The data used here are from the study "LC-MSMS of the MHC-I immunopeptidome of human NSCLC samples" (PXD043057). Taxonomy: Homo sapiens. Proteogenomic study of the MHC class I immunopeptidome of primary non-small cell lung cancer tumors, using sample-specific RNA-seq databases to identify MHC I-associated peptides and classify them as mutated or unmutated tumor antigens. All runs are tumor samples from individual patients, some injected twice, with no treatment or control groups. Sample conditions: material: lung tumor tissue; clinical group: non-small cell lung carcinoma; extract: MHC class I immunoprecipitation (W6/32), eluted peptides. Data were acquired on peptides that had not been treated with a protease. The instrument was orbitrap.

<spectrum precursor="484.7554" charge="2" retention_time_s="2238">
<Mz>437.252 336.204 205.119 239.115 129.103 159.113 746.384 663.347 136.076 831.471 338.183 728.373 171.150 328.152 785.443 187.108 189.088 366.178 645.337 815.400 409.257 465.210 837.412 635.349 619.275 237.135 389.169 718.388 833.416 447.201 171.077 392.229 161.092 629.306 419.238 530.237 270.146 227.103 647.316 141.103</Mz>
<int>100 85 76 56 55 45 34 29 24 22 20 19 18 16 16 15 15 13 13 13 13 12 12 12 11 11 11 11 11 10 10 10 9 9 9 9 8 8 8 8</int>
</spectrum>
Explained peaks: {"205.119": "y2 +SV", "336.204": "b3 +VVH", "437.252": "b4 +T", "663.347": "b6 +PE", "187.108": "y2-H2O", "419.238": "b4-H2O", "645.337": "b6-H2O", "746.384": "b7-H2O", "833.416": "b8-H2O", "171.150": "a2", "409.257": "a4", "635.349": "a6", "161.092": "int(TS-CO)", "171.077": "int(TS-H2O)", "189.088": "int(TS)", "227.103": "int(PE)", "237.135": "int(VH)", "239.115": "int(HT)", "328.152": "int(TPE)", "338.183": "int(VHT)", "465.210": "int(HTPE)"}
First choice: VVHTPETSV (near certain)
Modified residues: none; Explained intensity: 64%; Bonds covered: 4 of 8; Order not shown by the fragments: V1-H3, P5-E6, S8-V9